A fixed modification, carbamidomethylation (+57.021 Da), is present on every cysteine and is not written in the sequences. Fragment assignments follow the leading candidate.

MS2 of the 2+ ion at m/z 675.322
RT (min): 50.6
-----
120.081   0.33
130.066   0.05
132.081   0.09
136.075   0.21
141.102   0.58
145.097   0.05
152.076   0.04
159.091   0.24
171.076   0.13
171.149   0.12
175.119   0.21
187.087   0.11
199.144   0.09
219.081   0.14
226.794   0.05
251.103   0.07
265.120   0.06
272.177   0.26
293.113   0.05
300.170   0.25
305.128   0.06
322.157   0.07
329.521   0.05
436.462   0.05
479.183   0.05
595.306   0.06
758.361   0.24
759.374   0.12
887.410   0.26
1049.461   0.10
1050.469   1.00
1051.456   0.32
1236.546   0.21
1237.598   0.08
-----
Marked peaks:
m/z 175.119: y_1 +R
m/z 595.306: y_4 +CFL
m/z 758.361: y_5 +Y
m/z 887.410: y_6 +E
m/z 1050.469: y_7 +Y
m/z 1236.546: y_8 +W
m/z 300.170: b_2 +IW
m/z 272.177: a_2
m/z 265.120: int YE-CO
m/z 293.113: int YE
m/z 120.081: F immonium
m/z 136.075: Y immonium
m/z 159.091: W immonium
Proposed peptides:
#1 IWYEYCFLR [0.99]
Modifications: only the fixed ones
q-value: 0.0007
Precursor neutral mass: 1348.629 Da
Residues whose order the peaks leave open: C6-L8

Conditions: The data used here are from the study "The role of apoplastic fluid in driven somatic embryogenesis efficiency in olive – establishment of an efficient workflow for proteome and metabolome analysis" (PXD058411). Sample: Olea europaea subsp. europaea. Recorded for this sample: strain: cultivar Galega vulgar, embryogenic line; material: conditioned culture medium (secretome). The peptides result from digestion with trypsin. What were the spectra measured on? Orbitrap Exploris 240.